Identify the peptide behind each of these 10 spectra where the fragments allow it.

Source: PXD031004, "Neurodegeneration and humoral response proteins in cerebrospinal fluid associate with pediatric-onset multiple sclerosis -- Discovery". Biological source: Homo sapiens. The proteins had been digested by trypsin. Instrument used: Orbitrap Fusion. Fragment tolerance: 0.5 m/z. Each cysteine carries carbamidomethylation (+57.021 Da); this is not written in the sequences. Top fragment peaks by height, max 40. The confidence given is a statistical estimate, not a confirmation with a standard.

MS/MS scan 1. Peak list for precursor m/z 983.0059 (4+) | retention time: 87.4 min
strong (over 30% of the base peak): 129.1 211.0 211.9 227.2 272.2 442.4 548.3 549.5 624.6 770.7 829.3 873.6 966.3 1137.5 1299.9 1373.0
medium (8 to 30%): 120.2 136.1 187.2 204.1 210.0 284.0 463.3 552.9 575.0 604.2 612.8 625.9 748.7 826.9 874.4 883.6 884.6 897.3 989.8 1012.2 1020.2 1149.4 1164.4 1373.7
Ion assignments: 272.2 is y2 | 883.6 is y8 | 442.4 is y8 2+ | 548.3 is y10 2+ | 826.9 is y15 2+ | 1137.5 is y21 2+ | 1373.0 is y26 2+ | 829.3 is b15 2+ | 187.2 is a2 | 770.7 is y14 2+ or b14-H2O 2+ | 120.2 is Imm-F | 136.1 is Imm-Y
Proposed peptides: {"ITSWMEPIVKFPGAVDGATYILVMVDPDAPSRAEPR": "high"}
Calculated mass: 3927.9903 Da; Intensity explained: 34%; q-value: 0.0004

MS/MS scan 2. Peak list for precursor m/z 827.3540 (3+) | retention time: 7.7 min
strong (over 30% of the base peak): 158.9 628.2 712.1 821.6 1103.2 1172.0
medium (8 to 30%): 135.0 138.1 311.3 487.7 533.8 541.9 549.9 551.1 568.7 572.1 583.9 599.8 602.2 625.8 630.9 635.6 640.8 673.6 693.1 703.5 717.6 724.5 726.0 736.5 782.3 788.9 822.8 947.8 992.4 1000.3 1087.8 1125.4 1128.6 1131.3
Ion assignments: 138.1 is y2 2+ | 1125.4 is y9 | 628.2 is y10 2+ | 1000.3 is y16 2+ | 1128.6 is y18 2+ | 1172.0 is y19 2+ | 1103.2 is b18 2+ | 551.1 is b5-H2O | 821.6 is p-H2O 3+
Proposed peptides: {"HSEKSQREDEEEEEGENYQK": "high"}
Calculated mass: 2479.0371 Da; Intensity explained: 34%; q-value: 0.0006

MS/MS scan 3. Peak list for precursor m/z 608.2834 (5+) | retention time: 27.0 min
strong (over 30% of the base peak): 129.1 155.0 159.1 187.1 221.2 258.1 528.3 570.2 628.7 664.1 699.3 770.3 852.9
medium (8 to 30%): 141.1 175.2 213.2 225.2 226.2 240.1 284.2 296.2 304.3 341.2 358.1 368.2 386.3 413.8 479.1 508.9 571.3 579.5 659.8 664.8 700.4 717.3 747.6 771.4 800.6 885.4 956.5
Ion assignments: 175.2 is y1 | 570.2 is y6 | 699.3 is y7 | 770.3 is y8 | 956.5 is y9 | 628.7 is y18 3+ | 747.6 is y21 3+ | 187.1 is b2 | 258.1 is b3 | 240.1 is b3-H2O | 368.2 is b5-H2O | 358.1 is a5 | 159.1 is Imm-W | 571.3 is y6 13C | 700.4 is y7 13C | 771.4 is y8 13C
Proposed peptides: {"GEAGAPGEEDIQGPTKADTEKWAEGGGHSR": "high"}
Calculated mass: 3036.3809 Da; Intensity explained: 46%; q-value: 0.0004

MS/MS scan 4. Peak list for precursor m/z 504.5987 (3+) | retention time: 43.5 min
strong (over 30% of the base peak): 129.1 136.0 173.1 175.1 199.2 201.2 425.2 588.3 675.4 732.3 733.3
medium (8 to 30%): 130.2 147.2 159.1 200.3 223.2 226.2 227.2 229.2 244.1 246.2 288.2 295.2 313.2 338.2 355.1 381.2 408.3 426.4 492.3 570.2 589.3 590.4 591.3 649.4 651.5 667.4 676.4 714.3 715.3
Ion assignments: 147.2 is y1 | 244.1 is y2 | 732.3 is y7 | 129.1 is y1-H2O | 226.2 is y2-H2O | 313.2 is y3-H2O | 733.3 is y7 13C
Proposed peptides: {"KVSHSSGPKADSSPK": "high"}
Calculated mass: 1510.7740 Da; Intensity explained: 23%; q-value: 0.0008

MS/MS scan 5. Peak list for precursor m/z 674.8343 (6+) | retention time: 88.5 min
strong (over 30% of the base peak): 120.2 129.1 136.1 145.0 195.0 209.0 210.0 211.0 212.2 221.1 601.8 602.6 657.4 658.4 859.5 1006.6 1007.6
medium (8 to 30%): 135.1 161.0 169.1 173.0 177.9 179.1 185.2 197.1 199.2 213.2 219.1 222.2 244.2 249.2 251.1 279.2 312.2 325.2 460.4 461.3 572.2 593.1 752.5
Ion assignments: 859.5 is y7 | 1006.6 is y8 | 601.8 is y10 2+ | 249.2 is b2 | 221.1 is a2 | 120.2 is Imm-F | 136.1 is Imm-Y | 1007.6 is y8 13C
Proposed peptides: {"TFPNLYTLATGLYPESHGIVGNSMYDPVFDATFHLR": "high"}
Calculated mass: 4042.9564 Da; Intensity explained: 31%; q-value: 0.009

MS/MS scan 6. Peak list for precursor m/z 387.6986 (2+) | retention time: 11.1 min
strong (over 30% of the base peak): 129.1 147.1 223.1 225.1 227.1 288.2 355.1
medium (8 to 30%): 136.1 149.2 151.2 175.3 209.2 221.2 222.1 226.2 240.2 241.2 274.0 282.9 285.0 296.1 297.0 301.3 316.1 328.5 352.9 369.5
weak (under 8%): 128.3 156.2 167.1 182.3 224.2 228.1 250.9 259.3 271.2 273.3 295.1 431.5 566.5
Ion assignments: 175.3 is y1 | 288.2 is y2 | 129.1 is b2 | 301.3 is b4 | 271.2 is y2-NH3 | 273.3 is a4
Proposed peptides: {"AGGDWLR": "very high"}
Calculated mass: 773.3820 Da; Intensity explained: 25%; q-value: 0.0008

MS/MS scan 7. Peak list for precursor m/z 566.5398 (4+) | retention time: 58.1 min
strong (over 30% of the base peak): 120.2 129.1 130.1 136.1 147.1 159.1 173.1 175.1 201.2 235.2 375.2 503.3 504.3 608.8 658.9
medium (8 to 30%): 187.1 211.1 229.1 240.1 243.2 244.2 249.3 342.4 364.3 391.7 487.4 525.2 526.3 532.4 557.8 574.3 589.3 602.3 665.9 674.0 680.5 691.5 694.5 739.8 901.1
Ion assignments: 147.1 is y1 | 487.4 is y4 | 244.2 is y4 2+ | 574.3 is y5 | 674.0 is y12 2+ | 187.1 is b2 | 129.1 is y1-H2O | 243.2 is y2-NH3 | 159.1 is a2 | 120.2 is Imm-F
Proposed peptides: {"SVMIKVDGSFPQDNNGSLNIK": "high", "SLYVSATVILHSGSDMVQAER": "very low"}
The evidence is split between these peptides.
Calculated mass: 2262.1314 Da; Intensity explained: 24%; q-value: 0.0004

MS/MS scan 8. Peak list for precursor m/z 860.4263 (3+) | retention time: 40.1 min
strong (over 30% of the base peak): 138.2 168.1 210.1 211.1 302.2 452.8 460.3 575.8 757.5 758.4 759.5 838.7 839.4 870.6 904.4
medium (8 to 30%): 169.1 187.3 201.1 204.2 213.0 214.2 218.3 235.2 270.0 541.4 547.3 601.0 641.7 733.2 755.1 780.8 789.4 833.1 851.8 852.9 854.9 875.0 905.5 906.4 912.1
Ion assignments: none
Proposed peptides: unknown

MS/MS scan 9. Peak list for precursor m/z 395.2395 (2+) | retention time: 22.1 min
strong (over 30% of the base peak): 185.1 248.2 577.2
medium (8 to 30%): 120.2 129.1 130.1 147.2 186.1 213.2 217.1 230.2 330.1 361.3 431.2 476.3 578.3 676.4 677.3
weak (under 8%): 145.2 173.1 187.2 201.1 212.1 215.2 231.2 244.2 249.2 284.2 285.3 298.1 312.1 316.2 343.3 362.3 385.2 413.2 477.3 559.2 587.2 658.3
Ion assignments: 147.2 is y1 | 248.2 is y2 | 361.3 is y3 | 476.3 is y4 | 577.2 is y5 | 676.4 is y6 | 213.2 is b2 | 129.1 is y1-H2O | 230.2 is y2-H2O | 343.3 is y3-H2O | 559.2 is y5-H2O | 658.3 is y6-H2O | 185.1 is a2 | 362.3 is y3 13C | 477.3 is y4 13C | 578.3 is y5 13C | 677.3 is y6 13C
Proposed peptides: {"LVTDLTK": "very high"}
Calculated mass: 788.4644 Da; Intensity explained: 73%; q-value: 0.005

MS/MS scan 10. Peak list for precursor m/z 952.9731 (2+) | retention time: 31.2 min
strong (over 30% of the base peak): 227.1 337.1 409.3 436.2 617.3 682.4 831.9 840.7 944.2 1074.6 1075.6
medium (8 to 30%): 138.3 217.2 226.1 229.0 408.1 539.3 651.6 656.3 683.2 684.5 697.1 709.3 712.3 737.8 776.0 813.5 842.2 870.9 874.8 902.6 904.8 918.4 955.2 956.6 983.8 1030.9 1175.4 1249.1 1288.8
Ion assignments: none
Proposed peptides: no peptide assigned